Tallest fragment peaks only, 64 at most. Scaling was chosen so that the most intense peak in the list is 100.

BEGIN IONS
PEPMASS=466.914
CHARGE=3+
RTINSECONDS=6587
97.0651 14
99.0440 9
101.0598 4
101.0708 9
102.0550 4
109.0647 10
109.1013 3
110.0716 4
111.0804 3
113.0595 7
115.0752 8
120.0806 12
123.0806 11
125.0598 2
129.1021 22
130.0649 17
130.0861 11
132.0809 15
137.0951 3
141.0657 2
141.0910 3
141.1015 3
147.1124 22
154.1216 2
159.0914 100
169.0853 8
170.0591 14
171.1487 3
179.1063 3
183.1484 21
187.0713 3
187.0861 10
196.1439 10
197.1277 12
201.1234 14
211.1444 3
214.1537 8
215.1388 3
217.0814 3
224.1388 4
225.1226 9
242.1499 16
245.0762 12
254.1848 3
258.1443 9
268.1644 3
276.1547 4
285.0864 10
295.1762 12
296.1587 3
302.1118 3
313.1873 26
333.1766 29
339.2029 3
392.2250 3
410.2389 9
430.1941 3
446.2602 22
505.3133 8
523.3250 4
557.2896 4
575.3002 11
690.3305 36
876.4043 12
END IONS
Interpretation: QLAPIWDELGEK
Assignment confidence: very strong, 99%
Formula: C64H99N15O20
Matched intensity: 66%
Backbone bonds with an ion: 10 of 11
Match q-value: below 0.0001
From protein: Protein disulfide-isomerase (MEDL_49254, A0A8S3TYR7)
Species: Mytilus edulis
Stretches of unproven order: Q1-L2
Fragment matches: 101.0708 is a1 | 102.0550 is imm E | 129.1021 is y1-H2O | 130.0861 is y1-NH3 | 147.1124 is y1 | 159.0914 is imm W | 183.1484 is int. PI-CO | 187.0713 is int. GE | 211.1444 is int. PI | 214.1537 is a2 | 217.0814 is int. DE-CO | 224.1388 is b2-H2O | 225.1226 is b2-NH3 | 242.1499 is b2 | 245.0762 is int. DE | 258.1443 is y2-H2O | 276.1547 is y2 | 295.1762 is b3-H2O | 296.1587 is b3-NH3 | 302.1118 is int. WD | 313.1873 is b3 | 333.1766 is y3 | 392.2250 is b4-H2O | 410.2389 is b4 | 430.1941 is y7-NH3(2+) | 446.2602 is y4 | 505.3133 is b5-H2O | 523.3250 is b5 | 557.2896 is y5-H2O | 575.3002 is y5 | 690.3305 is y6 | 876.4043 is y7

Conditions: Sample source (organism): Mytilus edulis. Sample conditions: material: digestive gland mitochondria; extract: phosphoprotein enrichment; treatment: hypoxia-reoxygenation (10 min anoxia, 15 min reoxygenation). Cleaved with trypsin. Data acquired on Q Exactive.